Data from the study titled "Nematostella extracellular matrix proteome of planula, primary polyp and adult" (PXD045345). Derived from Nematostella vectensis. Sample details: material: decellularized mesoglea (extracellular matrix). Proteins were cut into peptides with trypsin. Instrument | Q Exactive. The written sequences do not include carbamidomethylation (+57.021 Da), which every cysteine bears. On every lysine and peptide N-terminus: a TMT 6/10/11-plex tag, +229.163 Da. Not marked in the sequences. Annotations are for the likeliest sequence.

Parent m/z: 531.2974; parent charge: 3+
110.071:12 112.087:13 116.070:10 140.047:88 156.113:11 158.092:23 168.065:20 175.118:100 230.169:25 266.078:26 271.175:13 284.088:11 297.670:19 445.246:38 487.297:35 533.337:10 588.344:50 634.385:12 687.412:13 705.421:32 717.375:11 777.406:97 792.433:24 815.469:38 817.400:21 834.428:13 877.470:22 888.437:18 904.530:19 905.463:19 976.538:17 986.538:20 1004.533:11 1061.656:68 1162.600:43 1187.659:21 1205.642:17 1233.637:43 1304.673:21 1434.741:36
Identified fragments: 175.118 y1 +R, 487.297 y5, 588.344 y6 +T, 687.412 y7 +V, 815.469 y9 +GA, 533.337 b2 +FR, 777.406 b4 +ED, 834.428 b5 +G, 905.463 b6 +A, 1004.533 b7 +V, 1162.600 b9 +TG, 1233.637 b10 +A, 1304.673 b11 +A, 158.092 y1-NH3, 271.175 y2-NH3, 817.400 b5-NH3, 888.437 b6-NH3, 634.385 a3, 877.470 a6, 976.538 a7, 1205.642 a10, 112.087 immonium R-NH3, 230.169 cleaved tag
Best hit: FREDGAVTGAALR 99%
Modifications: only the fixed ones | Formula: C66[13C]4H115N20[15N]O21 | Monoisotopic mass: 1590.8681 Da | Precursor mass error: +1.4 ppm | Explained intensity: 59% | Backbone bonds with an ion: 10 of 12 | Protein's organism: Nematostella vectensis